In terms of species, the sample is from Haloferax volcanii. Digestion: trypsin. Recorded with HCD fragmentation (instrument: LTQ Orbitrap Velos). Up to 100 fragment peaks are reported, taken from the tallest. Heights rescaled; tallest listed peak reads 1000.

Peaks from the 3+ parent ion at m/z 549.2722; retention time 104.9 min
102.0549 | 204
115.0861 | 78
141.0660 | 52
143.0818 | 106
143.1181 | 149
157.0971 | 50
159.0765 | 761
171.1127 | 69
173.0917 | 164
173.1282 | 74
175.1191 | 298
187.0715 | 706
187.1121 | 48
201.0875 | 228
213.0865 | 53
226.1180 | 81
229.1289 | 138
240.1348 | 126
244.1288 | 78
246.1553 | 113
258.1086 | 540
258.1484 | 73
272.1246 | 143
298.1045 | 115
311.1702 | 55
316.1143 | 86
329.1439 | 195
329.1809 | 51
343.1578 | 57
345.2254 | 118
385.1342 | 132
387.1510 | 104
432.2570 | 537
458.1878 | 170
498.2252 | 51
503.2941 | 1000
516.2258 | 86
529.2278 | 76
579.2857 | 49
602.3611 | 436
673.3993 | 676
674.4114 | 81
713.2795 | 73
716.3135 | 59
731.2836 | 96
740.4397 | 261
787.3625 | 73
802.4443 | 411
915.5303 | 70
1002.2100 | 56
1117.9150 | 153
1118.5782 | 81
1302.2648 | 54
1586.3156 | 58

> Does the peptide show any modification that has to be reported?
None.

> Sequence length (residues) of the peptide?
Number of residues: 17.

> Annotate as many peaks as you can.
y1 +R at 175.1191, y2 +A at 246.1553, y3 +V at 345.2254, y4 +S at 432.2570, y5 +A at 503.2941, y6 +V at 602.3611, y7 +A at 673.3993, y8 +E at 802.4443, y9 +L at 915.5303, b2 +DA at 187.0715, b3 +A at 258.1086, b4 +A at 329.1439, b5 +E at 458.1878, b6 +A at 529.2278, b8 +DS at 731.2836, y2-NH3 at 229.1289, b8-H2O at 713.2795, a2 at 159.0765, int AA-CO at 115.0861, int AA at 143.0818, int AV-CO at 143.1181, int AV at 171.1127, int AE-CO at 173.0917, int AE at 201.0875, int AAE at 272.1246, int EAD-H2O at 298.1045, int EAD at 316.1143, int AVAS at 329.1809, int AEAD at 387.1510, immonium E at 102.0549

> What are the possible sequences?
DAAAEADSLEAVASVAR, near certain, 99%

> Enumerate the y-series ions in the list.
y1, y2, y3, y4, y5, y6, y7, y8 and y9.

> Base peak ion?
The ion at m/z 503.2941 is y5, corresponding to the last 5 residues (ASVAR), charge 1+.

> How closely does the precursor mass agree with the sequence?
That is an error of -0.4 ppm, since the calculated m/z is 549.2724.

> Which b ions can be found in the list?
b2, b3, b4, b5, b6 and b8.